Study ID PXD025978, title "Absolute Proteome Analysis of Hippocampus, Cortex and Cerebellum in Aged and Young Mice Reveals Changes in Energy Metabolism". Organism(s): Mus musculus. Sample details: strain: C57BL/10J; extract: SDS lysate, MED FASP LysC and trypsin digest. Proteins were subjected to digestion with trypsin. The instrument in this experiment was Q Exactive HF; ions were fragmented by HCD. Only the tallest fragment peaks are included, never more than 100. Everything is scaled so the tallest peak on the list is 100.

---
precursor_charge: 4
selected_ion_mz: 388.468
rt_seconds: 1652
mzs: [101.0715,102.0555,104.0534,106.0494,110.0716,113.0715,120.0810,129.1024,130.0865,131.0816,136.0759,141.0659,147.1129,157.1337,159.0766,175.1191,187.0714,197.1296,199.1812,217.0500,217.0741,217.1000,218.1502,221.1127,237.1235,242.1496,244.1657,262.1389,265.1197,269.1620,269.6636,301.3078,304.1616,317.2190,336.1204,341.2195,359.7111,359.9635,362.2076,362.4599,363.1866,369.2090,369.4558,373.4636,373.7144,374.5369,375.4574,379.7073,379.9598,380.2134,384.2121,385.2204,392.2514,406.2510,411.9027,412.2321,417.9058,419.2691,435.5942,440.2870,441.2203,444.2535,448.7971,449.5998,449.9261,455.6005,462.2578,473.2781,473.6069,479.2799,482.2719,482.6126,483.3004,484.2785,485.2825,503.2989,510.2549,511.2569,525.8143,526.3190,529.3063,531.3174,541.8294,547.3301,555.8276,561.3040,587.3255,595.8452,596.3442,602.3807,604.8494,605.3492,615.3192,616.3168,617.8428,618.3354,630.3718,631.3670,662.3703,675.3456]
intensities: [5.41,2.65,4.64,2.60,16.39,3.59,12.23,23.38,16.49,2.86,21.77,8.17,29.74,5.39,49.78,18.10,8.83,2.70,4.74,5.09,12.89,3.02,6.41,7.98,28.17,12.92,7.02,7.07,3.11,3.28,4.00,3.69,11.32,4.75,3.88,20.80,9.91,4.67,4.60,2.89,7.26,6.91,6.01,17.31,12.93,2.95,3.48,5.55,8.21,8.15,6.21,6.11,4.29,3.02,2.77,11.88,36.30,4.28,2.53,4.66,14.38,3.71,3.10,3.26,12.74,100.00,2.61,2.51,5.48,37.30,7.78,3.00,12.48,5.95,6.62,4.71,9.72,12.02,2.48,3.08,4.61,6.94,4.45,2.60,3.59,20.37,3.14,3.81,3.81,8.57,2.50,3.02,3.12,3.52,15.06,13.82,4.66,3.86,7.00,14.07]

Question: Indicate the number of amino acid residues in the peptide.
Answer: 13 residues long.

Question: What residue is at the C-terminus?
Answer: R (arginine).

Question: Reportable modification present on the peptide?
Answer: Negative.

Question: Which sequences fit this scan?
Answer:
  DALLSRRNALHER [95%]

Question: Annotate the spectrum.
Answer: 102.0555 is Imm-E | 110.0716 is Imm-H | 159.0766 is a2 | 175.1191 is y1 | 187.0714 is b2 | 221.1127 is y3^2 | 304.1616 is y2 | 359.7111 is y12^4 | 359.9635 is y12^4 13C | 380.2134 is y9^3 | 384.2121 is precursor-NH3^4 | 417.9058 is y10^3 | 441.2203 is y3 | 455.6005 is y11^3 | 479.2799 is y12^3 | 555.8276 is b10^2 | 561.3040 is y9-NH3^2 | 617.8428 is y10-NH3^2